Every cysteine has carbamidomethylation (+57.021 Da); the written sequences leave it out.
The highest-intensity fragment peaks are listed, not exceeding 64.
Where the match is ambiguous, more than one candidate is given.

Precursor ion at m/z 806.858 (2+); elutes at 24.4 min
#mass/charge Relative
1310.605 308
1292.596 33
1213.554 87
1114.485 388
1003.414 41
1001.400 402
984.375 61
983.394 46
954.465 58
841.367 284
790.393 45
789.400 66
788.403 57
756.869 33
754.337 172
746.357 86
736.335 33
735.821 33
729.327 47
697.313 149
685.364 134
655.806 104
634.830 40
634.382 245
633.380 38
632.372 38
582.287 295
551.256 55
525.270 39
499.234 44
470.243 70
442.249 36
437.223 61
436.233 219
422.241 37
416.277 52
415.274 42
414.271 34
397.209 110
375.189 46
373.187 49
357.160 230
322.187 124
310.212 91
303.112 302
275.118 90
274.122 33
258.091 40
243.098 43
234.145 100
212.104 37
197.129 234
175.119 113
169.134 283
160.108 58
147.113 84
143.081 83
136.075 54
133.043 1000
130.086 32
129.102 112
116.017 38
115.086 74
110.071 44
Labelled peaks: a2 (115.09) | y1-H2O (129.10) | y1-NH3 (130.09) | C(cam) immonium (133.04) | Y immonium (136.08) | b2 (143.08) | y1 (147.11) | int(PV-CO) (169.13) | int(PV) (197.13) | y2 (234.15) | int(CP) (258.09) | int(LC) (274.12) | a3 (275.12) | b3 (303.11) | int(PVL) (310.21) | int(CPV) (357.16) | int(VLC) (373.19) | y3 (397.21) | int(CPVL) (470.24) | b5 (499.23) | y4 (525.27) | y5 (582.29) | y12(2+) (655.81) | y6 (697.31) | y13(2+) (735.82) | y7 (754.34) | y8 (841.37) | y9-H2O (983.39) | y9-NH3 (984.38) | y9 (1001.40) | y10 (1114.49) | y11 (1213.55) | y12-H2O (1292.60) | y12 (1310.61)
Top hit: AACPVLCSGN[Deamidated]GQYSK
How sure: 0.99
Other possibilities: none
PTMs: deamidation on N10
Formula: C66H105N19O24S2
Bonds covered: 13 of 14
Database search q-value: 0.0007
Precursor neutral mass: 1611.701 Da

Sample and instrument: Sample from Homo sapiens. Sample conditions: strain: U2OS; material: cells; genotype: TMEM55B wild type-GFP expression (adenovirus); extract: GFP pull-down, gel band, chymotrypsin digest. Mass spectrometer Orbitrap Fusion Lumos, fragmentation HCD.